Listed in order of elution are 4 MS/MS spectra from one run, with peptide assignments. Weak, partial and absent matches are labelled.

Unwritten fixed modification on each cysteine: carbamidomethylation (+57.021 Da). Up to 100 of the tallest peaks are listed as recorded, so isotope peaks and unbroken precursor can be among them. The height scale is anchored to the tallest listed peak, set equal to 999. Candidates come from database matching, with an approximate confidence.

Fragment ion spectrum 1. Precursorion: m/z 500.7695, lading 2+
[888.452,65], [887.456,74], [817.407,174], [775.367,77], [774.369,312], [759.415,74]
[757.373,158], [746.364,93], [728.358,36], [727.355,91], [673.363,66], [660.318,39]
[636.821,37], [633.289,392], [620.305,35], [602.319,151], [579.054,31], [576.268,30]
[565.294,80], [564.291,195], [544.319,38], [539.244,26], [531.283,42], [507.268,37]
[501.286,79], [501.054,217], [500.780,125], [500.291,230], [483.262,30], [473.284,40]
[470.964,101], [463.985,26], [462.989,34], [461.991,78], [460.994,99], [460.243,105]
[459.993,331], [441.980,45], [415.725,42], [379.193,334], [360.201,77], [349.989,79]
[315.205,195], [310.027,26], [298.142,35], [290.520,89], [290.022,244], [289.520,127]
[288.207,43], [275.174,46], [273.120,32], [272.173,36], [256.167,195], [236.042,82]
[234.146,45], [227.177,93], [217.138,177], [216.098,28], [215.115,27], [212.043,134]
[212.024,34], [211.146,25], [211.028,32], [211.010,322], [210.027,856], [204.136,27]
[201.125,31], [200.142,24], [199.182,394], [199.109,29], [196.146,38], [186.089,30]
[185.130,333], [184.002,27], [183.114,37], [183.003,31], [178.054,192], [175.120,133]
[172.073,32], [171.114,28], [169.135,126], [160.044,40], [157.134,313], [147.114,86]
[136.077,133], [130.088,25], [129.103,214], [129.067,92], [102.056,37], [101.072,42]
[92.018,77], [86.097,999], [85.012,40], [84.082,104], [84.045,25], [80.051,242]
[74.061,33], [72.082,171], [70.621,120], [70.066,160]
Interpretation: LLGDTGEPAK (70%); or something else (30%)
What each peak is:
70.066  immonium P
74.061  immonium T
84.045  immonium E-H2O
84.082  immonium K-NH3
86.097  immonium L/I
102.056  immonium E
129.103  y1-H2O
130.088  y1-NH3
147.114  y1
199.182  a2
200.142  y2-H2O
201.125  y2-NH3
227.177  b2
298.142  int(EPA)
315.205  y3
483.262  y5-H2O
602.319  y6
774.369  y8
775.367  y8 M+1
887.456  y9
Apparently also in the isolation window: LAALGGEDAGK (2+), giving b2 185.130, y2 204.136, b3 256.167, y3 275.174, y6 576.268, y7 633.289, y9 817.407, y10 888.452

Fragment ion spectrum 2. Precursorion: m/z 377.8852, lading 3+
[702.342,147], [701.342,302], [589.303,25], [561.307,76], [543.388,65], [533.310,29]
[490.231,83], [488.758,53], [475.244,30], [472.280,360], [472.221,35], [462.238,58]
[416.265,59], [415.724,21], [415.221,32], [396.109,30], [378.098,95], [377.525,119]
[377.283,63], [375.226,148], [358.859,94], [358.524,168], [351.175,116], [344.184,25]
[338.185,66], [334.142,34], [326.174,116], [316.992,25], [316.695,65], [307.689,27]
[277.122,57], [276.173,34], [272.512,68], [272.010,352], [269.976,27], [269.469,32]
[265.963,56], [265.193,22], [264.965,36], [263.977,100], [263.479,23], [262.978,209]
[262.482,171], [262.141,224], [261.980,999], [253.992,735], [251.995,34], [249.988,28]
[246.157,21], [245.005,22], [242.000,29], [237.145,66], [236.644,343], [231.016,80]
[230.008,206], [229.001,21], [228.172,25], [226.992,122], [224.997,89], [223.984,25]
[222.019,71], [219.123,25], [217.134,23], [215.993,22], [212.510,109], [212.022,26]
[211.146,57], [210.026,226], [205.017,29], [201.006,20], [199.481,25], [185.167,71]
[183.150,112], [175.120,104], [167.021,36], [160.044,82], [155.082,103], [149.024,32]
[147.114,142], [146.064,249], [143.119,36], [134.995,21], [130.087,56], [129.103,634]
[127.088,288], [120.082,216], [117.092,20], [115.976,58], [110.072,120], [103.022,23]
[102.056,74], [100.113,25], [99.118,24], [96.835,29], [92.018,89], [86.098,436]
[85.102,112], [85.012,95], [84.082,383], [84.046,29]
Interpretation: VKFEGVPLDK (90%)
Bond coverage: 6 of 9
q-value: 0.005
Order not shown by the fragments: V1-K2, F3-G5
What each peak is:
84.046  immonium E-H2O
84.082  immonium K-NH3
86.098  immonium L/I
102.056  immonium E
120.082  immonium F
129.103  y1-H2O
130.087  y1-NH3
147.114  y1
211.146  b2-NH3
228.172  b2
236.644  y4²⁺
237.145  y4²⁺ M+1
262.141  y2
326.174  int(PLD)
334.142  int(FEG)
375.226  y3
462.238  int(KFEG)
472.280  y4
533.310  a5
561.307  b5

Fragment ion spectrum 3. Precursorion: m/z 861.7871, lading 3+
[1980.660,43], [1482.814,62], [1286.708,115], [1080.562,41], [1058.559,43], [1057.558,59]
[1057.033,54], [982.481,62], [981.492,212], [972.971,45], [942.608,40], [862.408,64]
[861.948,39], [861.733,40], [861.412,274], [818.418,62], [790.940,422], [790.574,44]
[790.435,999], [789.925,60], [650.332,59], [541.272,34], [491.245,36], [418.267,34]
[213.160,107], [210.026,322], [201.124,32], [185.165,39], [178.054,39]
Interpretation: unassigned

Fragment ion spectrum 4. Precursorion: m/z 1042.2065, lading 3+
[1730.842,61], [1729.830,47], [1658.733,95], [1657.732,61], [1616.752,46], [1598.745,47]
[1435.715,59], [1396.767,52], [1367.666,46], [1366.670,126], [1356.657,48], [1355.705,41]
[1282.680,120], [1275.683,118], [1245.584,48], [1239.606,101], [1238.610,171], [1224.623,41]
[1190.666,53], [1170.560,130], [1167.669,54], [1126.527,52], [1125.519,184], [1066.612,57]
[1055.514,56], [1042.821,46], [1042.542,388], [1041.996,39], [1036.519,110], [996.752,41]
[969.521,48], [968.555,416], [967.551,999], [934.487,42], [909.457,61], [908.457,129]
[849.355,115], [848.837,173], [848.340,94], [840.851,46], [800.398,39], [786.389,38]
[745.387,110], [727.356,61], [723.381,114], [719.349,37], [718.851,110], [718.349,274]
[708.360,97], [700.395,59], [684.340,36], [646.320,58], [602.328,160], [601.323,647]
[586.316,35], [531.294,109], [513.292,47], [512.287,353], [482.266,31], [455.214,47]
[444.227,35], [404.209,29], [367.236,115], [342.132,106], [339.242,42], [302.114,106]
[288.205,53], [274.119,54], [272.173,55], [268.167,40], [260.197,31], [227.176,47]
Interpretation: AMQIIHNEGMLQSYLLDTVPGLVPEDIK (99%)
Bond coverage: 14 of 27
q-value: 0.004
Order not shown by the fragments: A1-I4, I5-M10, P20-L22, P24-D26, I27-K28
What each peak is:
227.176  int(II)
260.197  y2
268.167  int(PGL)
342.132  int(PED)
367.236  int(VPGL)
444.227  b4
455.214  int(PEDI)
601.323  y5
602.328  y5 M+1
700.395  y6
718.349  b13-H2O²⁺
718.851  b13-H2O²⁺ M+1
719.349  b13-H2O²⁺ M+2
727.356  b13²⁺
967.551  y9
968.555  y9 M+1
1036.519  p-NH3³⁺
1066.612  y10
1125.519  b10
1126.527  b10 M+1
1167.669  y11
1238.610  b11
1239.606  b11 M+1
1282.680  y12
1366.670  b12
1367.666  b12 M+1
1435.715  b13-H2O
1598.745  b14-H2O
1616.752  b14
1729.830  b15
1730.842  b15 M+1

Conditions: The digest was prepared with trypsin. The peptides were measured on Q Exactive.